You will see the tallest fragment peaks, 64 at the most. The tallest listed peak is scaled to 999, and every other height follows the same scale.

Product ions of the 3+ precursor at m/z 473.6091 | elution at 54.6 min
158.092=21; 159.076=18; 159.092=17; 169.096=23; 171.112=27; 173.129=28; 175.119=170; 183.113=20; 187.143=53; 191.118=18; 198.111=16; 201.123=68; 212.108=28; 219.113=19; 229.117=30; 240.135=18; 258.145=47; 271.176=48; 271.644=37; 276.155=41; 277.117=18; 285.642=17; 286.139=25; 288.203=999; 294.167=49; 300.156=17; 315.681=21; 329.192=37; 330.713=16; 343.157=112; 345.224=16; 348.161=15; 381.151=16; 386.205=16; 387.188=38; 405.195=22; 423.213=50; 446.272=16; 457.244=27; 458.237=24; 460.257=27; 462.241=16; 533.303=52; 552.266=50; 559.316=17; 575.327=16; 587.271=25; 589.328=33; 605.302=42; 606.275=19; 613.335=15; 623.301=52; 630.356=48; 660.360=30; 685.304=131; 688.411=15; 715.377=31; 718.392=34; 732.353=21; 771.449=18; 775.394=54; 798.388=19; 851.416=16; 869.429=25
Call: [Carbamidomethyl]-APVHILTPSATVR, unlikely, 20%; APVH[Carbamidomethyl]ILTPSATVR, unlikely, 20%
Localization is not certain.
What each peak is, taking the likeliest candidate:
m/z 158.092: y1-NH3
m/z 175.119: y1
m/z 315.681: y6^2
m/z 446.272: y4
m/z 462.241: b4
m/z 533.303: y5
m/z 575.327: b5
m/z 613.335: y6-NH3
m/z 630.356: y6
m/z 688.411: b6
m/z 771.449: b7-H2O

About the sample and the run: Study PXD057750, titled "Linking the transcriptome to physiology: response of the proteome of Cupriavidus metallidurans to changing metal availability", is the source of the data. The biological source of the sample is Cupriavidus metallidurans CH34. Recorded for this sample: medium: Tris-buffered mineral salt medium with sodium gluconate. Proteolysis: trypsin. Instrument: Orbitrap Exploris 480, HCD.